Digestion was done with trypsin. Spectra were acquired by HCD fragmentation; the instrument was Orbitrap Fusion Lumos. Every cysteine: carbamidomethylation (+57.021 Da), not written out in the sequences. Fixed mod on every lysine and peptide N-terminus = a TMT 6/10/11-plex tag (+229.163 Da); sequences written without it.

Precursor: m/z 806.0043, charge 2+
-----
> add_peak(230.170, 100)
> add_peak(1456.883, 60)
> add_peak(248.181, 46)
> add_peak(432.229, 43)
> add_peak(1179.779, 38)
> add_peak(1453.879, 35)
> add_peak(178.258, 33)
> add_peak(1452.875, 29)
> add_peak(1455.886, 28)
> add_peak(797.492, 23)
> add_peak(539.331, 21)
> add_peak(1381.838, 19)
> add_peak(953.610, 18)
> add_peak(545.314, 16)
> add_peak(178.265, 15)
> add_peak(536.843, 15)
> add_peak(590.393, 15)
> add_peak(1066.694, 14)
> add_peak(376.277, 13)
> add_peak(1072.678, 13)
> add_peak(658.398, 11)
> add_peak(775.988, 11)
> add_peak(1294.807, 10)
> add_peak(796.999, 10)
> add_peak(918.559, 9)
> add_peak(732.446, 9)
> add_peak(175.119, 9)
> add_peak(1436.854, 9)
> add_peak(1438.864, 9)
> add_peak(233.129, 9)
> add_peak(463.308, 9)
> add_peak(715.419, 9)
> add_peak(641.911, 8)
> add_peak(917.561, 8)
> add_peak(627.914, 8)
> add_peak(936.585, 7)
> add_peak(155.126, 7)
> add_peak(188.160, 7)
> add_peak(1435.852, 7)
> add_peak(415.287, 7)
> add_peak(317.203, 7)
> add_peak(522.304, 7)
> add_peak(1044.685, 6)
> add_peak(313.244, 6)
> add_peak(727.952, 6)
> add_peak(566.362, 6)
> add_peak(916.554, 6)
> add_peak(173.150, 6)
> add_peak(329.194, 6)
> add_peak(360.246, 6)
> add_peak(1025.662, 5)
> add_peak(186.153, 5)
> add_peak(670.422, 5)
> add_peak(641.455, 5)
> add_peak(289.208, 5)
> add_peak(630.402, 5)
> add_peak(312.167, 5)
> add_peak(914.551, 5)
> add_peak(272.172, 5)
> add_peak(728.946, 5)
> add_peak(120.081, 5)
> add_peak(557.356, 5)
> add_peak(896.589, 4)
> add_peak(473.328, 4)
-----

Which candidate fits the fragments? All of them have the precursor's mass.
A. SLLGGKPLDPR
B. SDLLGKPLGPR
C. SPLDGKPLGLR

The peptide is SDLLGKPLGPR (B). In terms of matched b and y ions, the counts are 5 for A, 19 for B and 3 for C.

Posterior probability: 99%
Peaks accounted for:
| m/z | ion |
|---|---|
| 175.119 | y1+ |
| 230.170 | tag ion |
| 272.172 | y2+ |
| 289.208 | a1+ |
| 312.167 | y3-NH3+ |
| 317.203 | b1+ |
| 329.194 | y3+ |
| 432.229 | b2+ |
| 522.304 | y5-NH3+ |
| 536.843 | b6++ |
| 539.331 | y5+ |
| 545.314 | b3+ |
| 590.393 | y9++ |
| 630.402 | a4+ |
| 641.455 | int LLGK |
| 641.911 | b8++ |
| 658.398 | b4+ |
| 670.422 | b9++ |
| 715.419 | b5+ |
| 796.999 | prec-H2O++ |
| 797.492 | prec-NH3++ |
| 896.589 | y6+ |
| 936.585 | y7-NH3+ |
| 953.610 | y7+ |
| 1044.685 | a6+ |
| 1066.694 | y8+ |
| 1072.678 | b6+ |
| 1179.779 | y9+ |
| 1294.807 | y10+ |